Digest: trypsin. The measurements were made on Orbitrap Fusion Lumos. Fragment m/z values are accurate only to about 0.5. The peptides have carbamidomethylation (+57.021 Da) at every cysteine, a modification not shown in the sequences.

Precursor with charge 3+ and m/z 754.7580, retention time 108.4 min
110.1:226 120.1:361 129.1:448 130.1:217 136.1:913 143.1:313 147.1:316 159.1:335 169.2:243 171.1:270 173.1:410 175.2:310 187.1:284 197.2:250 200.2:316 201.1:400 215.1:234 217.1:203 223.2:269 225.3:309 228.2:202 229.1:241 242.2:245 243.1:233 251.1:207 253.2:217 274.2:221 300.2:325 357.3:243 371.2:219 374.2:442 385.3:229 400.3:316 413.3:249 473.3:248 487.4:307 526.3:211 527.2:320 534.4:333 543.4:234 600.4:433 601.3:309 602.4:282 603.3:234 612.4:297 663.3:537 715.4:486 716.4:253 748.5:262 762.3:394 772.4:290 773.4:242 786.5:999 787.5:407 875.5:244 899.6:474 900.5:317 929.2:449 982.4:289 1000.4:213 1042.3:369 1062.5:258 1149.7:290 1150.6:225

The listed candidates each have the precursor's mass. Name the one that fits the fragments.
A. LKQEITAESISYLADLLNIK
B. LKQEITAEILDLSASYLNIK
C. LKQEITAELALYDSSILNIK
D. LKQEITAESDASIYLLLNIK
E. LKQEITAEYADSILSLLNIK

LKQEITAESISYLADLLNIK, candidate A.

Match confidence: 99%
What each peak is: [(129.1, "y(1)-H2O"), (136.1, "imm(Y)"), (147.1, "y(1)"), (242.2, "b(2)"), (357.3, "y(3)-NH3 or b(6)++"), (374.2, "y(3)"), (487.4, "y(4)"), (600.4, "y(5)"), (612.4, "b(5)"), (715.4, "y(6)"), (716.4, "y(6) M+1"), (786.5, "y(7)"), (787.5, "y(7) M+1"), (899.6, "y(8)"), (900.5, "y(8) M+1"), (982.4, "b(9)-H2O"), (1000.4, "b(9)"), (1062.5, "y(9)"), (1149.7, "y(10)"), (1150.6, "y(10) M+1")]